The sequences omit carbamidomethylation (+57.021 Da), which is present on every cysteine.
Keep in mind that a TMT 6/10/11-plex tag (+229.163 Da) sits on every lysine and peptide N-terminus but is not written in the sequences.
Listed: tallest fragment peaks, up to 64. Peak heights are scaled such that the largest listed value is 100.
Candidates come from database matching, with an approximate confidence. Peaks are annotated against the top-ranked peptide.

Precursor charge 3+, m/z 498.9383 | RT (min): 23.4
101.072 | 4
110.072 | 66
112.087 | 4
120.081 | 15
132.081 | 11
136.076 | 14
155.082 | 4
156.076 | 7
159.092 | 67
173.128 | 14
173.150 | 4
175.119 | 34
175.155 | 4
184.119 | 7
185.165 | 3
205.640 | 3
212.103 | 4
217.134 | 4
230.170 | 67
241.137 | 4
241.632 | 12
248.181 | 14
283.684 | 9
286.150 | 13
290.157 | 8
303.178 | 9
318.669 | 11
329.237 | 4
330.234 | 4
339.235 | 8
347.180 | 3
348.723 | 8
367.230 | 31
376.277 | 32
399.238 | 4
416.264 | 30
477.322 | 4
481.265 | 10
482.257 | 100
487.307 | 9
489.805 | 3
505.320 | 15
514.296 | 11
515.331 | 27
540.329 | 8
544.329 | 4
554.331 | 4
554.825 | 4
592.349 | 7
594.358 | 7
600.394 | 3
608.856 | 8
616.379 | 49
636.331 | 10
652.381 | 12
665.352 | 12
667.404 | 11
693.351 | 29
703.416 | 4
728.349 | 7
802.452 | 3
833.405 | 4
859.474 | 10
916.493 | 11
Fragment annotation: [(175.119, "y1 +R"), (303.178, "y2 +Q"), (416.264, "y3 +I"), (515.331, "y4 +V"), (616.379, "y5 +T"), (802.452, "y6 +W"), (859.474, "y7 +G"), (916.493, "y8 +G"), (367.230, "b1 +H"), (184.119, "b1 2+"), (482.257, "b2 +D"), (241.632, "b2 2+"), (290.157, "b3 2+ +P"), (636.331, "b4 +G"), (318.669, "b4 2+"), (693.351, "b5 +G"), (347.180, "b5 2+"), (286.150, "y2-NH3"), (399.238, "y3-NH3"), (339.235, "a1"), (155.082, "int PG"), (212.103, "int PGG"), (101.072, "imm Q"), (110.072, "imm H"), (112.087, "imm R-NH3"), (159.092, "imm W"), (230.170, "intact tag")]
Candidates:
- HDPGGWTVIQR	99%
Formula: C64[13C]4H104N19[15N]O18
Explained intensity: 67%
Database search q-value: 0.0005
Neutral mass: 1493.793 Da
Residues whose order the peaks leave open: none

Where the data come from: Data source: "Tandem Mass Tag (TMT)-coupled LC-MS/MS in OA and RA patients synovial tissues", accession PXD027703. This one is from Homo sapiens. Experimental condition: run type: fraction series; material: synovial tissue; mixed groups: rheumatoid arthritis pools and osteoarthritis pools; extract: high pH reversed-phase peptide fraction. The protease here was trypsin. Fragmentation was carried out by HCD, with Q Exactive as the instrument.